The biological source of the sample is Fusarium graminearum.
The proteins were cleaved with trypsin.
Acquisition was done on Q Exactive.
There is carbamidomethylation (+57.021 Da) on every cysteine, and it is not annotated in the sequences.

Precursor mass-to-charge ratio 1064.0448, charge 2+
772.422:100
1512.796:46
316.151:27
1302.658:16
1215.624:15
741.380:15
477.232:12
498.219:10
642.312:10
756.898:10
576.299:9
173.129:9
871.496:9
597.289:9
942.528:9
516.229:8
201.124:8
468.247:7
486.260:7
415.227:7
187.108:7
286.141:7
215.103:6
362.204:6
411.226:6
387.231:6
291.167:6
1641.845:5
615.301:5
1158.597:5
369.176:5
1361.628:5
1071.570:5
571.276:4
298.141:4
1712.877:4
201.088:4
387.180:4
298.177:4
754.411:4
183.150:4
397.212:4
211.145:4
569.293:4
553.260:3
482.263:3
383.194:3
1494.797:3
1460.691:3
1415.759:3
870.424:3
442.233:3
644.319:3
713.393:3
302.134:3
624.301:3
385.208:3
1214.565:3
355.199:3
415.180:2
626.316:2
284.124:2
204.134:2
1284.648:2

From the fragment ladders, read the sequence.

Given a precursor m/z of 1064.0448 and a charge of 2+, the neutral mass equals 2126.075 Da.

With water plus a proton (19.018) as the starting point, the y ladder from the C-terminus reads:
y2 204.134: +185.116 = possibly G + K
y3 291.167: +87.033 = S
y4 362.204: +71.037 = A
y5 477.232: +115.028 = D
y6 576.299: +99.067 = V
y8 772.422: +196.123 = possibly P + V
y9 871.496: +99.074 = V
y10 942.528: +71.032 = A
y11 1071.570: +129.042 = E
y12 1158.597: +87.027 = S
y13 1215.624: +57.027 = G
y14 1302.658: +87.034 = S
y16 1512.796: +210.138 = possibly L/I + P
y17 1641.845: +129.049 = E
y18 1712.877: +71.032 = A
Step from the last y ion to MH+: 414.21 = residues not identified by this step

b fragments, read from the N-terminus, starting with one proton (1.007):
b2 201.124: +200.117 = possibly L/I + S, or T + V
b3 316.151: +115.027 = D
b5 486.260: +170.109 = possibly A + V, or G + L/I
b6 615.301: +129.041 = E

Given the precursor mass, the b ion at 316.151 and the y ion at 1712.877 break bonds that are 99.06 apart: V

Combined: [200.117]DVAE[210.138]SGSEAV[196.123]VDAS[185.116]. These steps give only the mass of each gap.

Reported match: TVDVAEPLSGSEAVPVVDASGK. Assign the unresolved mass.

200.117: TV, 200.116 by calculation
210.138: PL, 210.137 by calculation
196.123: PV, 196.121 by calculation
185.116: GK, 185.116 by calculation
Peptide mass: 2126.074 Da (calculated).

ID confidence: 0.99
Peak annotations:
y8	772.422
y16	1512.796
b3	316.151
y14	1302.658
y13	1215.624
y5	477.232
y16++	756.898
y6	576.299
a2	173.129
y9	871.496
b6-H2O	597.289
y10	942.528
b2	201.124
b5-H2O	468.247
b5	486.260
y2-NH3	187.108
int DVA	286.141
int VD	215.103
y4	362.204
int AEPL	411.226
y3	291.167
y17	1641.845
b6	615.301
y12	1158.597
y11	1071.570
int PLSGSE	571.276
b3-H2O	298.141
y18	1712.877
int AE	201.088
int PLS	298.177
y8-H2O	754.411
int PL-CO	183.150
b4-H2O	397.212
int PL	211.145
int PVVDAS	569.293
int PVVDA	482.263
y16-H2O	1494.797
int PLSGS	442.233
int VDVA	385.208
int PLSG	355.199
y2	204.134
y14-H2O	1284.648